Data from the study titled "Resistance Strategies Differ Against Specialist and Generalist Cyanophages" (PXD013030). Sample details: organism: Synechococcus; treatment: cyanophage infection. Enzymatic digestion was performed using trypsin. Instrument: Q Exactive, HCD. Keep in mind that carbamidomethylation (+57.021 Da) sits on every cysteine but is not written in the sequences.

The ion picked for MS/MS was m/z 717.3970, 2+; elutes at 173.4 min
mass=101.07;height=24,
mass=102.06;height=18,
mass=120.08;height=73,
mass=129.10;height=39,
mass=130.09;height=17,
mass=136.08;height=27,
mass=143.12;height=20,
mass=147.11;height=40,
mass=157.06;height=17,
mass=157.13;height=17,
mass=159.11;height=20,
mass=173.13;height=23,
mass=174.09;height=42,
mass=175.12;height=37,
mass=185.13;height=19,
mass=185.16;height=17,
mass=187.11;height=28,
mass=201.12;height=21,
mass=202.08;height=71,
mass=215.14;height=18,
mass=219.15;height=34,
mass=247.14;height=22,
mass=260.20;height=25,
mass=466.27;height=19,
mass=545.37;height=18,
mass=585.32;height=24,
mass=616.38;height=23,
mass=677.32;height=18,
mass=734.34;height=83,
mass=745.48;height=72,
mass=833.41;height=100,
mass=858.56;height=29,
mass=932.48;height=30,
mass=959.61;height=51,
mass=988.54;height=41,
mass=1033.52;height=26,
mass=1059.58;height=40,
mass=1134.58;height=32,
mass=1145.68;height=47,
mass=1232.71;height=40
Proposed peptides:
1. NSSGETISITALIK (confidence 99%)
Elemental formula: C61H108N16O23
Calculated monoisotopic mass: 1432.7773 Da
Mass error: +1.5 ppm
Explained intensity: 37%
Backbone bonds with an ion: 8 of 13
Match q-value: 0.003
Observed mass: 1432.779 Da
Residues whose order the peaks leave open: N1-S2, G4-E5, S8-I9, T10-L12
Peak labels: 745.48 [y7], 202.08 [b2], 959.61 [y9], 1145.68 [y11], 174.09 [a2], 147.11 [y1], 1232.71 [y12], 129.10 [y1-H2O], 858.56 [y8], 260.20 [y2], 102.06 [imm. E], 545.37 [y5], 130.09 [y1-NH3]